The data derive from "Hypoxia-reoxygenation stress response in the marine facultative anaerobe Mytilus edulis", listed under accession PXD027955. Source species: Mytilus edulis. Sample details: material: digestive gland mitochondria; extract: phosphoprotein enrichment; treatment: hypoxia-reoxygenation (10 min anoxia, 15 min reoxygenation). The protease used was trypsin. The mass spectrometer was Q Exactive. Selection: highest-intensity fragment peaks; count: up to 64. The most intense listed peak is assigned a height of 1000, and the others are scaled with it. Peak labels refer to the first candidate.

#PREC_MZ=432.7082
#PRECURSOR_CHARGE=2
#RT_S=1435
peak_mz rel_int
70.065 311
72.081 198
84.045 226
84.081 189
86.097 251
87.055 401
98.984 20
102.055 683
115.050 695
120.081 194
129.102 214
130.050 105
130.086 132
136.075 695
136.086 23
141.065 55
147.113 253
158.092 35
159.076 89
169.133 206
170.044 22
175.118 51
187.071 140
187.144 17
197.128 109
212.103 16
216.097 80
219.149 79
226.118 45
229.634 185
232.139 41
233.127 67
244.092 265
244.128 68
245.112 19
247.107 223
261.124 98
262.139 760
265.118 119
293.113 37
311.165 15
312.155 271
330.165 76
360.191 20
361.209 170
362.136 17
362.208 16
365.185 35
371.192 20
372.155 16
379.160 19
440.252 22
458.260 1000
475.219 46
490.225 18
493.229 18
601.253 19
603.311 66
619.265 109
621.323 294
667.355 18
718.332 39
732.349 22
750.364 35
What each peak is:
147.113 → y1+
262.139 → y2+
361.209 → y3+
458.260 → y4+
229.634 → y4++
621.323 → y5+
311.165 → y5++
750.364 → y6+
115.050 → b2+
244.092 → b3+
129.102 → y1-H2O+
130.086 → y1-NH3+
244.128 → y2-H2O+
245.112 → y2-NH3+
440.252 → y4-H2O+
603.311 → y5-H2O+
732.349 → y6-H2O+
87.055 → a2+
216.097 → a3+
159.076 → internal-GE-CO
169.133 → internal-PV-CO
187.071 → internal-GE
197.128 → internal-PV
233.127 → internal-YP-CO
261.124 → internal-YP
265.118 → internal-EY-CO
293.113 → internal-EY
312.155 → internal-PVD
360.191 → internal-YPV
475.219 → internal-YPVD
70.065 → imm(P)
72.081 → imm(V)
84.045 → imm(E-H2O)
84.081 → imm(K-NH3)
102.055 → imm(E)
136.075 → imm(Y)
Candidate peptides: {"GGEYPVDK": "high"}
Modified residues: none
Elemental formula: C38H57N9O14
Theoretical neutral mass: 863.4025 Da
Precursor error: -0.8 ppm
Matched intensity: 84%
Bonds covered: 6 of 7
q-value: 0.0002
Source protein: Ig-like domain-containing protein (MEDL_46738, A0A8S3TW36)
Location: 596-603
Species: Mytilus edulis
Residues the ladder does not order: none